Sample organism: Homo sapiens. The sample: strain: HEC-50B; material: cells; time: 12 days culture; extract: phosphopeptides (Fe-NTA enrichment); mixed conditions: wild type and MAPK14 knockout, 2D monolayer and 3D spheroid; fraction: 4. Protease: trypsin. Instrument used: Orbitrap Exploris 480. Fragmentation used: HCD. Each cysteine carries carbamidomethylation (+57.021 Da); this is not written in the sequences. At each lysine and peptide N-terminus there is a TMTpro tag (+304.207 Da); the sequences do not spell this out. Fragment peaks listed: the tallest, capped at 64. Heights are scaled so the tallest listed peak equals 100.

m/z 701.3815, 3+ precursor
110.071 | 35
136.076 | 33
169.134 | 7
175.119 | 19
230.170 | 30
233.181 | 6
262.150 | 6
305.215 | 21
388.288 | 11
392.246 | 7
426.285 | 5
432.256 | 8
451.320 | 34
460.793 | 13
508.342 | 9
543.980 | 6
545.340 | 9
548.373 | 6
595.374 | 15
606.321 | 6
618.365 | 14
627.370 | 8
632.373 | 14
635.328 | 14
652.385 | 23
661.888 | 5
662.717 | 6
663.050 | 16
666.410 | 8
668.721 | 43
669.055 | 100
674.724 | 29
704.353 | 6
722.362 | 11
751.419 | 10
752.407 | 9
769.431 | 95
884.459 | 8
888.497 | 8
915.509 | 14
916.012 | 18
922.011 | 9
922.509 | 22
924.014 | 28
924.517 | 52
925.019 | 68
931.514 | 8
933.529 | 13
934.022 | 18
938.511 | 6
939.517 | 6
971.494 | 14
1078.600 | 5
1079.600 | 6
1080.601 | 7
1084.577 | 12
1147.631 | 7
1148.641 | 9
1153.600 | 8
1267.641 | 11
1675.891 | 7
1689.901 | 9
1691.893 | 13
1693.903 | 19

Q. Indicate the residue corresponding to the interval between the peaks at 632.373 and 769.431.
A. The gap amounts to 137.058; the matching residue is histidine (H) at residue mass 137.059.

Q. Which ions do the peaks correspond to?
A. 175.12 [y1], 262.15 [y2], 432.26 [y4], 545.34 [y5], 632.37 [y6], 769.43 [y7], 884.46 [y8], 971.49 [y9], 1084.58 [y10], 426.29 [b2^2+], 751.42 [y7-18], 752.41 [y7-17], 1153.60 [y11-98], 1267.64 [y12-98], 460.79 [b3-98^2+], 618.37 [b6-98^2+], 668.72 [parent-98^3+], 110.07 [Imm-H], 305.22 [intact tag], 669.06 [parent-98^3+ 13C]

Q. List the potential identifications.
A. KNS(ph)LSDHSLGISR
Est. probability: 0.99